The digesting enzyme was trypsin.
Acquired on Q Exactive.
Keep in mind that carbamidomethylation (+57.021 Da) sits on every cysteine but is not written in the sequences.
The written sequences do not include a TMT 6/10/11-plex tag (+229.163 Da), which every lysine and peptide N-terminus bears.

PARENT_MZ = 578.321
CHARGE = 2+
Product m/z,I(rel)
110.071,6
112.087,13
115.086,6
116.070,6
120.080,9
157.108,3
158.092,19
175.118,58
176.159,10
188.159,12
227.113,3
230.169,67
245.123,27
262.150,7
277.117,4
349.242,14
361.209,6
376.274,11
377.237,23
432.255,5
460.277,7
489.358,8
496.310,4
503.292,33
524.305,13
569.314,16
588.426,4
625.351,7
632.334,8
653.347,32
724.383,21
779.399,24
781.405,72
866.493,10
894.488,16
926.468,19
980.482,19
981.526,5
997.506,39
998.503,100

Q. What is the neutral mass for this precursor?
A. Evaluating 2 × (m/z − 1.00728) gives 1154.627 Da.

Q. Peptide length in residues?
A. The peptide has 8 residues.

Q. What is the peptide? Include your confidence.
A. {"FFEAGISR": "99%"}

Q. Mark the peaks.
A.
| m/z | ion |
|---|---|
| 112.087 | Imm-R-NH3 |
| 120.080 | Imm-F |
| 157.108 | y1-H2O |
| 158.092 | y1-NH3 |
| 175.118 | y1 |
| 230.169 | cleaved tag |
| 245.123 | y2-NH3 |
| 262.150 | y2 |
| 277.117 | FE internal |
| 349.242 | a1 |
| 377.237 | b1 |
| 432.255 | y4 |
| 496.310 | a2 |
| 503.292 | y5 |
| 524.305 | b2 |
| 569.314 | precursor-H2O^2 |
| 625.351 | a3 |
| 632.334 | y6 |
| 653.347 | b3 |
| 724.383 | b4 |
| 779.399 | y7 |
| 781.405 | b5 |
| 866.493 | a6 |
| 894.488 | b6 |
| 981.526 | b7 |

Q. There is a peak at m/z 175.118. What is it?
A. The ion y1 gives the peak at m/z 175.118; it corresponds to the last residue (R), charge 1+.

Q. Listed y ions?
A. y1, y2, y4, y5, y6 and y7.

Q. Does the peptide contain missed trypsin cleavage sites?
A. There are none.